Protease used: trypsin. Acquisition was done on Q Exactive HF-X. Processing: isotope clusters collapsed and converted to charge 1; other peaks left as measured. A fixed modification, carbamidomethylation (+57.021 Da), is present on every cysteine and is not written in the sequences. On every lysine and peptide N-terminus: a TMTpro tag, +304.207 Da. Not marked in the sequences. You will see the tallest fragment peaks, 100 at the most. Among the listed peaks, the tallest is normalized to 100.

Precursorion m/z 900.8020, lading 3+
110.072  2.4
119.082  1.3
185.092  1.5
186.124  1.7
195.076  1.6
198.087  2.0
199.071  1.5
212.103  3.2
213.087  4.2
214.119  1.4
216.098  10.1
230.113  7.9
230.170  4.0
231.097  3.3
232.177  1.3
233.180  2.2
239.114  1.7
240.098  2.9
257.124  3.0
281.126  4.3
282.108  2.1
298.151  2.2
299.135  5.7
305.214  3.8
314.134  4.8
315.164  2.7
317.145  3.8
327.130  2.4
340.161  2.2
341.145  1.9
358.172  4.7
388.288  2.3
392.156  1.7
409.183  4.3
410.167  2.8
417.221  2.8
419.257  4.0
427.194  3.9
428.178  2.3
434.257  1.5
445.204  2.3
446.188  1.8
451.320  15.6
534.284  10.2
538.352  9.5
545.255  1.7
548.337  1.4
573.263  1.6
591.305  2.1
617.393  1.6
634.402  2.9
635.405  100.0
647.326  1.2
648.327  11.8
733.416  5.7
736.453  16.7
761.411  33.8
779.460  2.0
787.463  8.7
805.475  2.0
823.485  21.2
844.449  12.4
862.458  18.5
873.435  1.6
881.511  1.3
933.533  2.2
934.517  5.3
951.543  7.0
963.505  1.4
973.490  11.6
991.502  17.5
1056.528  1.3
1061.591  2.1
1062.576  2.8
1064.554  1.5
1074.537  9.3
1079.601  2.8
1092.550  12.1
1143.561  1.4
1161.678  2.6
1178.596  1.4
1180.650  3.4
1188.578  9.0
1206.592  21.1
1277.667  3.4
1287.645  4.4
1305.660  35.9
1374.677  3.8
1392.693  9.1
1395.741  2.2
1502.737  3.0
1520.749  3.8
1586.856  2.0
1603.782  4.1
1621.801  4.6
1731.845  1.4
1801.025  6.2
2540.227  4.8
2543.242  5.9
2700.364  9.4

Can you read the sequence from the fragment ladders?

The neutral mass is 2699.384 Da for the 3+ precursor at m/z 900.8020.

y ions, from the C-terminus, starting at water plus a proton (19.018):
y1 451.320: +432.302 = K(+304.21)
y2 538.352: +87.032 = S
y3 635.405: +97.053 = P
y4 736.453: +101.048 = T
y5 823.485: +87.032 = S
y6 951.543: +128.058 = Q
y7 1079.601: +128.058 = Q
y8 1180.650: +101.049 = T
y10 1395.741: +215.091 = a mass that would fit N + T, or Q + S
The last y ion falls 1304.65 short of MH+, which corresponds to a gap, not read here

b ions, from the N-terminus, starting at a proton (1.007):
b1 419.257: +418.250 = N with the terminal +304.21
b2 534.284: +115.027 = D
b3 591.305: +57.021 = G
b4 648.327: +57.022 = G
b5 761.411: +113.084 = L/I
b6 862.458: +101.047 = T
b7 991.502: +129.044 = E
b8 1092.550: +101.048 = T
b9 1206.592: +114.042 = N
b10 1305.660: +99.068 = V
b11 1392.693: +87.033 = S
b12 1520.749: +128.056 = Q
b13 1621.801: +101.052 = T

Match = NDGGITETNVSQTQQSTPSK, mass (calc.) = 2699.386 Da. The ladders do not distinguish L from I.

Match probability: 99%
Marked peaks: y1 at 451.32, y2 at 538.35, y3 at 635.41, y4 at 736.45, y5 at 823.49, y6 at 951.54, y7 at 1079.60, y8 at 1180.65, y10 at 1395.74, b1 at 419.26, b2 at 534.28, b3 at 591.31, b4 at 648.33, b5 at 761.41, b6 at 862.46, b7 at 991.50, b8 at 1092.55, b9 at 1206.59, b10 at 1305.66, b11 at 1392.69, b12 at 1520.75, b13 at 1621.80, y3-18 at 617.39, y5-18 at 805.48, y6-18 at 933.53, y6-17 at 934.52, y7-18 at 1061.59, y7-17 at 1062.58, b6-18 at 844.45, b7-18 at 973.49, b8-18 at 1074.54, b9-18 at 1188.58, b10-18 at 1287.65, b11-18 at 1374.68, b12-18 at 1502.74, b13-18 at 1603.78, b14-18 at 1731.85, a5 at 733.42, a7 at 963.51, a8 at 1064.55, a9 at 1178.60, a10 at 1277.67, precursor at 2700.36, int(PS) at 185.09, int(NV-28) at 186.12, int(TN-18) at 198.09, int(QT-18) at 212.10, int(TE-18) at 213.09, int(NV) at 214.12, int(TN) at 216.10, int(QT) at 230.11, int(TE) at 231.10, int(QQ) at 257.12, int(SQT-18) at 299.14, int(TNV) at 315.16, int(SQT) at 317.15, int(QTQ-18) at 340.16, int(QTQ) at 358.17, int(SQTQ) at 445.20, int(TETN) at 446.19, whole tag at 305.21